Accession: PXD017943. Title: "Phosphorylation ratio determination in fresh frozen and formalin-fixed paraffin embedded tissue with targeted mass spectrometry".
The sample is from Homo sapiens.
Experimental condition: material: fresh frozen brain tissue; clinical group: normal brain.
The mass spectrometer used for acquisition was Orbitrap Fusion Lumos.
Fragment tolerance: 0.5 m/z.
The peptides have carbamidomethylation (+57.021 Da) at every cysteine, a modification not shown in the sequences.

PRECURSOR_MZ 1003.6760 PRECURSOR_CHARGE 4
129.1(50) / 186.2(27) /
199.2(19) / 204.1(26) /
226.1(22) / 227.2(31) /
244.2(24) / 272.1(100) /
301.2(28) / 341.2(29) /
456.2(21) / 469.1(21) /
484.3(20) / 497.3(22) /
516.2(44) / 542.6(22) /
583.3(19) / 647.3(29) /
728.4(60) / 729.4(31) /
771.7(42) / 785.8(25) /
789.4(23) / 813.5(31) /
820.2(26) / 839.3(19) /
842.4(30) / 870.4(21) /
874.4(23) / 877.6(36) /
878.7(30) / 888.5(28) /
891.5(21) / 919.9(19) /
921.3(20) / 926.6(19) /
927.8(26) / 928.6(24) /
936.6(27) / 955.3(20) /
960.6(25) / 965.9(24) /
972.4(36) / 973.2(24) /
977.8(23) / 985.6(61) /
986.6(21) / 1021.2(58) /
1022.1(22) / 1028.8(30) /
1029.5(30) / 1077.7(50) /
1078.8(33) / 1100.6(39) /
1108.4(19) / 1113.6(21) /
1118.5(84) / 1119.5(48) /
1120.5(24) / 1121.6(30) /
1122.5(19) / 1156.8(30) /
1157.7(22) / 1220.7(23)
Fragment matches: none
Assignment: no reliable match